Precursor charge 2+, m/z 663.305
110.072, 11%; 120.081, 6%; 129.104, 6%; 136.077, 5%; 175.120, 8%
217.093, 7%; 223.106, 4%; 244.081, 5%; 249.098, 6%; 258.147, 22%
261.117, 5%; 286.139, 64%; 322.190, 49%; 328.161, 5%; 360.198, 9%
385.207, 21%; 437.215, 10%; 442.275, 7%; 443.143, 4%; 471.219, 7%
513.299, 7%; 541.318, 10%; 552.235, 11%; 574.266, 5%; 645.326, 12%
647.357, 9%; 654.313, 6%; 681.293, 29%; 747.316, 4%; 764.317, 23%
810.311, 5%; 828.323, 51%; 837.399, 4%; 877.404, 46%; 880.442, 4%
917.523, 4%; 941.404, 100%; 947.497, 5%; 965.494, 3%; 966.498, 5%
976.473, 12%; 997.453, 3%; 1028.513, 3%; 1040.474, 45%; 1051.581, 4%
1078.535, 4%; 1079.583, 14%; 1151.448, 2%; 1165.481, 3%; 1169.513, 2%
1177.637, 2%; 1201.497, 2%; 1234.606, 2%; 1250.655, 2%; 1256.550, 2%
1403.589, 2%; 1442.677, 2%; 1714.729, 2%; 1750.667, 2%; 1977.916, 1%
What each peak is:
120.081: F immonium
175.120: y1
258.147: a3
286.139: b3
322.190: y2
360.198: internal VLM(ox)
385.207: b4
437.215: y3
552.235: y4
645.326: b6
654.313: precursor-H2O(2+)
681.293: y5
764.317: y6-CH4SO
810.311: y6-H2O
828.323: y6
877.404: y7-CH4SO
941.404: y7
976.473: y8-CH4SO
1040.474: y8
Proposed peptide: DGLVLM(ox)EDDFR (confidence 99%)
Mods: oxidation on M6 | Chemical formula: C56H88N14O21S | Theoretical neutral mass: 1324.5969 Da | Share of listed intensity explained: 74% | Precursor neutral mass: 1324.595 Da | Stretches of unproven order: D1-L3

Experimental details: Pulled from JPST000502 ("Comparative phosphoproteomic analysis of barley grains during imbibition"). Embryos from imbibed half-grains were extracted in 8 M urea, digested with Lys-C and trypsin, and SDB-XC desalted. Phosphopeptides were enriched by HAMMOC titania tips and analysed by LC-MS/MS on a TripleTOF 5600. Recorded for this sample: organism: Hordeum vulgare; strain: Golden Promise; material: embryo; extract: phosphopeptide enrichment (HAMMOC, titania). Digest: trypsin. MS/MS acquired on TripleTOF 5600.